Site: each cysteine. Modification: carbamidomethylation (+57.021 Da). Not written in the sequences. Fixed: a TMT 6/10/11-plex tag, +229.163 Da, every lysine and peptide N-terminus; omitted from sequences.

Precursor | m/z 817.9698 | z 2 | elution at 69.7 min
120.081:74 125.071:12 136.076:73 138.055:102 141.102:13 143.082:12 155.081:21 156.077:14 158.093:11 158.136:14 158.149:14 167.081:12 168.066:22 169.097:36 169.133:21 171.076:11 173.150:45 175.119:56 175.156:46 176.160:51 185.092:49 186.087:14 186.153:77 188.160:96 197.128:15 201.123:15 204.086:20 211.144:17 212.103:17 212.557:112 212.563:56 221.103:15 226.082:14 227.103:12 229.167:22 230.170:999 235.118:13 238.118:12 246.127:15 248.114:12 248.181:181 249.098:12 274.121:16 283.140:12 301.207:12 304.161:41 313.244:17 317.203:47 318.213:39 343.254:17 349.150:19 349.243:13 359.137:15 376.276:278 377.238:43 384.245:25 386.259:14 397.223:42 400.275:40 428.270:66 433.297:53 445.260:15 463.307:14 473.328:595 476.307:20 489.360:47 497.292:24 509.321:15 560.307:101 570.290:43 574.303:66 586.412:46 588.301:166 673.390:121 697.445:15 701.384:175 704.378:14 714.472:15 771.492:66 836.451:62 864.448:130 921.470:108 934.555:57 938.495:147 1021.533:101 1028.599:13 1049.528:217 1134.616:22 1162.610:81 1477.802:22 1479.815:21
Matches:
* PTCLYGQLPK | confident
Chemical formula: C69[13C]8H125N15[15N]2O19S
Monoisotopic mass: 1633.9267 Da
Error: -1.0 ppm
Cleavages seen: 8 of 9
Observed mass: 1633.925 Da
Residues the ladder does not order: P1-T2
Peak identities:
136.076,Imm-Y
230.170,cleaved tag
349.150,int YGQ
376.276,y1
400.275,a2
428.270,b2
473.328,y2
560.307,a3
570.290,b3-H2O
586.412,y3
588.301,b3
673.390,a4
697.445,y4-NH3
701.384,b4
714.472,y4
771.492,y5
836.451,a5
864.448,b5
921.470,b6
934.555,y6
1021.533,a7
1049.528,b7
1134.616,a8
1162.610,b8

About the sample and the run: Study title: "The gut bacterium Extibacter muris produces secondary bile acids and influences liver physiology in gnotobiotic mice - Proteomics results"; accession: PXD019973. Taxon: Mus musculus. Conditions of this sample: material: liver. Digestion was done with trypsin. Spectrometer: Q Exactive HF.